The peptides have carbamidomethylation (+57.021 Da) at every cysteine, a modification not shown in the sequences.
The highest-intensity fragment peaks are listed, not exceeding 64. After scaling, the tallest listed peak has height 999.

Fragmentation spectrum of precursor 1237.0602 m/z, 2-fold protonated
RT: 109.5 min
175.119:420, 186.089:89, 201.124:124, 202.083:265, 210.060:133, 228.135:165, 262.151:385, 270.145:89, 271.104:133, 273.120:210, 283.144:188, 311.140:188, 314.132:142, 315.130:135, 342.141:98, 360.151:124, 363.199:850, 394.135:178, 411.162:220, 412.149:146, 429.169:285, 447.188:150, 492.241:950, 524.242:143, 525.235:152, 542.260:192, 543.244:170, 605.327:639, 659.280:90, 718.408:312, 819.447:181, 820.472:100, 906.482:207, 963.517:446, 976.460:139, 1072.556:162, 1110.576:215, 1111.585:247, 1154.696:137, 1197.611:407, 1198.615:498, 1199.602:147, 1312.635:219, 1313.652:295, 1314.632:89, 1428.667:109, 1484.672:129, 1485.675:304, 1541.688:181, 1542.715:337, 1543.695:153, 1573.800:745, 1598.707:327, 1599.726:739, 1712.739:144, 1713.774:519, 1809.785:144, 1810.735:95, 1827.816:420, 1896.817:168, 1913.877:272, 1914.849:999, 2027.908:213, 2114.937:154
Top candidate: SANSSLSNNGGGDDSFGSTLLETSR
Chance of being right: 0.99
Molecular formula: C98H157N31O44; Intensity explained: 53%; Bonds covered: 20 of 24; Protein: Lamin-1 (lmn-1, Q21443); Taxon: Caenorhabditis elegans; Precursor neutral mass: 2472.106 Da
Matched peaks: 175.12 is y1+; 262.15 is y2+; 363.20 is y3+; 492.24 is y4+; 605.33 is y5+; 718.41 is y6+; 819.45 is y7+; 906.48 is y8+; 963.52 is y9+; 1110.58 is y10+; 1197.61 is y11+; 1312.64 is y12+; 1484.67 is y14+; 1541.69 is y15+; 1598.71 is y16+; 1712.74 is y17+; 1913.88 is y19+; 273.12 is b3+; 360.15 is b4+; 447.19 is b5+; 1809.79 is y18-NH3+; 1896.82 is y19-NH3+; 342.14 is b4-H2O+; 429.17 is b5-H2O+; 542.26 is b6-H2O+; 543.24 is b6-NH3+; 186.09 is internal AN; 201.12 is internal SL; 202.08 is internal NS; 1111.59 is y10+ isotope; 1198.62 is y11+ isotope

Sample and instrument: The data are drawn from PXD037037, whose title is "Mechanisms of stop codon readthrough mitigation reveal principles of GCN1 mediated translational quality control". Organisms in this study: Caenorhabditis elegans and Homo sapiens. Protease used: trypsin. Spectra were recorded on Q Exactive HF using HCD fragmentation.